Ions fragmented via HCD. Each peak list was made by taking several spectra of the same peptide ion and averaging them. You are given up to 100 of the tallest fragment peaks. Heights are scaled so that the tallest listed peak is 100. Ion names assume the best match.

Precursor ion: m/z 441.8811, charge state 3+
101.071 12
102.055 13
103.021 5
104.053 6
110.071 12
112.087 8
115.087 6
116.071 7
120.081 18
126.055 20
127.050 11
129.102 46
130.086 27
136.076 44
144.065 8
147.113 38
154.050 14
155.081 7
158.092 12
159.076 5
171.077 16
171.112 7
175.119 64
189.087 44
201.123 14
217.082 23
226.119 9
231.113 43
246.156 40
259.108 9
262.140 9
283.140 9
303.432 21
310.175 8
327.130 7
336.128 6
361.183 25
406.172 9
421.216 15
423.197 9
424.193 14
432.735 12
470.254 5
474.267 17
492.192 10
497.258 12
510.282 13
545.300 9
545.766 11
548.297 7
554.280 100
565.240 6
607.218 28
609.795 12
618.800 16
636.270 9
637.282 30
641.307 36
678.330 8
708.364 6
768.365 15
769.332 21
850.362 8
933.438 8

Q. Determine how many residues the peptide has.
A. The peptide is 11 residues long.

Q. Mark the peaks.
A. y1 (175.119), y3 (361.183), y4 (474.267), y5 (545.300), y6 (708.364), y7²⁺ (432.735), y8²⁺ (497.258), y9²⁺ (554.280), y10²⁺ (618.800), b2 (217.082), b7 (850.362), y1-NH3 (158.092), y9-NH3²⁺ (545.766), y10-H2O²⁺ (609.795), a2 (189.087), imm E (102.055), imm R-NH3 (112.087), imm Y (136.076)

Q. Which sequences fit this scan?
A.
1) SENERYAIADR (very strong, 99%)

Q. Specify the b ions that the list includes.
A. b2 and b7.

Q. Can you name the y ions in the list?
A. y1, y3, y4, y5, y6, y7, y8, y9 and y10.

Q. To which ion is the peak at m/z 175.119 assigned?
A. The peak at m/z 175.119 comes from y1, that is, the last residue (R), charge 1+.

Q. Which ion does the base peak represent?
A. The m/z 554.280 peak is y9²⁺, meaning the last 9 residues (NERYAIADR), charge 2+.